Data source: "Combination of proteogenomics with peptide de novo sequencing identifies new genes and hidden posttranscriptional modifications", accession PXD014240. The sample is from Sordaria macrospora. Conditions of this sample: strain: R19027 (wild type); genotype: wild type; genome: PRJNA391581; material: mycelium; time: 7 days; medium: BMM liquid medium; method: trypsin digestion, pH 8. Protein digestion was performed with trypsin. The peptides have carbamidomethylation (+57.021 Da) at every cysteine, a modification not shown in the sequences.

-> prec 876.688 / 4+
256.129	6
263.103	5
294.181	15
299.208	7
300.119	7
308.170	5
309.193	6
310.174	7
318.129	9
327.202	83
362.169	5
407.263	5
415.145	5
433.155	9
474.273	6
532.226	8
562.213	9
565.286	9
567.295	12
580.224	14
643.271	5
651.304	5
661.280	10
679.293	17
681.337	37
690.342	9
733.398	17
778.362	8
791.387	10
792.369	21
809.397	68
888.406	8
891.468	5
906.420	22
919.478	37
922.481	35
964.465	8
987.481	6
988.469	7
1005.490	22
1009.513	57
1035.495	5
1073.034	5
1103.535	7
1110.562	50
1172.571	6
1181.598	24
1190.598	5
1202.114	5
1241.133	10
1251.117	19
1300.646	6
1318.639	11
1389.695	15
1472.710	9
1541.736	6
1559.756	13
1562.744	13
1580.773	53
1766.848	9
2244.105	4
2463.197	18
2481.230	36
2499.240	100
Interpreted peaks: 294.18 [y2 +FK], 407.26 [y3 +I], 567.30 [y4 +C], 681.34 [y5 +N], 809.40 [y6 +Q], 922.48 [y7 +I], 1009.51 [y8 +S], 1110.56 [y9 +T], 1181.60 [y10 +A], 1580.77 [y14], 1766.85 [y15 +W], 1073.03 [y19^2], 2244.11 [y20 +V], 2499.24 [y23 +PGT], 327.20 [b3 +NLV], 474.27 [b4 +F], 690.34 [b6 +DT], 791.39 [b7 +T], 906.42 [b8 +D], 1005.49 [b9 +V], 792.37 [y6-NH3], 2481.23 [y23-H2O], 309.19 [b3-H2O], 310.17 [b3-NH3], 888.41 [b8-H2O], 987.48 [b9-H2O], 988.47 [b9-NH3], 299.21 [a3], 256.13 [internal PGT], 263.10 [internal FD], 300.12 [internal DTT-H2O], 308.17 [internal GLH], 318.13 [internal DTT], 362.17 [internal VFD], 433.16 [internal DTTD]
ID: NLVFDTTDVPGTVAGLHWPSSQATSIQNCIFK
Estimated confidence: almost certain
PTMs: only the fixed ones
Molecular formula: C156H239N41O49S
Intensity explained: 72%
Bond coverage: 19 of 31
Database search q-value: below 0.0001
Taxon: Sordaria macrospora
Precursor neutral mass: 3502.723 Da
Residues the ladder does not order: N1-V3, D5-T6, P10-T12, A14-H17, P19-Q22, F31-K32